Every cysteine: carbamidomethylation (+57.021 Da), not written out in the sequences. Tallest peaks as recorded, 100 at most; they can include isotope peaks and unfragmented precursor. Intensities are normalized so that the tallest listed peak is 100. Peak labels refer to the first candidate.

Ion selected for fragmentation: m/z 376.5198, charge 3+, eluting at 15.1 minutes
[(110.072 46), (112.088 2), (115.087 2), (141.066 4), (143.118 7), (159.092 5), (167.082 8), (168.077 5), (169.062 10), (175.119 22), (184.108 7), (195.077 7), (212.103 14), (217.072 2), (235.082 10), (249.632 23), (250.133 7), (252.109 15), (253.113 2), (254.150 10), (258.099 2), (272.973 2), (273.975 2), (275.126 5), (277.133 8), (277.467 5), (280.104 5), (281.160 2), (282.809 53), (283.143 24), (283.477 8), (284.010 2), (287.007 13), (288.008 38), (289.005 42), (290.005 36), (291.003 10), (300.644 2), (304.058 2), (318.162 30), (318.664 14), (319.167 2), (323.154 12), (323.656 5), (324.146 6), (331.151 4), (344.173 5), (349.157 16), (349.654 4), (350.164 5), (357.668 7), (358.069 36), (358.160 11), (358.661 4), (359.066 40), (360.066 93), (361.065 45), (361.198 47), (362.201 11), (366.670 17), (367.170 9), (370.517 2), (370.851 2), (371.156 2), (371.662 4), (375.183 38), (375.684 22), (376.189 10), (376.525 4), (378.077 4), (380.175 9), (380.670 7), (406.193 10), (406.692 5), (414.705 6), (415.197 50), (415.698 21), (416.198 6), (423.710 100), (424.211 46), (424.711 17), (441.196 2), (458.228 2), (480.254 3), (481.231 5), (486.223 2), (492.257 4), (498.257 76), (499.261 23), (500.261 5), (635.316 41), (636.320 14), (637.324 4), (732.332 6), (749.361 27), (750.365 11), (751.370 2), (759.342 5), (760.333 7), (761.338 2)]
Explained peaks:
ion	m/z
immonium H	110.072
immonium R-NH3	112.088
a_2	141.066
immonium W	159.092
b_2	169.062
y_1	175.119
int(PN-CO)	184.108
int(PN)	212.103
y_3^2	249.632
y_3^2 M+1	250.133
int(NH)	252.109
int(NH) M+1	253.113
a_3	254.150
int(HH)	275.126
y_6^3	282.809
y_6^3 M+1	283.143
y_6^3 M+2	283.477
y_4^2	318.162
y_4^2 M+1	318.664
y_4^2 M+2	319.167
int(HW)	324.146
y_2-NH3	344.173
y_2	361.198
y_2 M+1	362.201
y_5-NH3^2	366.670
y_5-NH3^2 M+1	367.170
precursor-H2O^3	370.517
precursor-H2O^3 M+1	370.851
precursor^3	376.525
y_6-NH3^2	415.197
y_6-NH3^2 M+1	415.698
y_6-NH3^2 M+2	416.198
y_6^2	423.710
y_6^2 M+1	424.211
y_6^2 M+2	424.711
y_7^2	480.254
y_3-NH3	481.231
int(PNHH)	486.223
y_3	498.257
y_3 M+1	499.261
y_3 M+2	500.261
y_4	635.316
y_4 M+1	636.320
y_4 M+2	637.324
y_5-NH3	732.332
y_5	749.361
y_5 M+1	750.365
y_5 M+2	751.370
Top hit: (-17.03)-QGLPNHHWR (confidence 90%)
Mods: cyclisation to pyroglutamate on the N-terminus
Formula: C51H70N18O12
Monoisotopic mass: 1126.5421 Da
Matched intensity: 58%
Protein match: Myotubularin (MTM1, Q13496)
Position in protein: 176-184
Organism: Homo sapiens
Residues whose order the peaks leave open: Q1-G2

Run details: Species sampled: Homo sapiens. Peptides were produced with trypsin as the protease. Acquired with HCD fragmentation.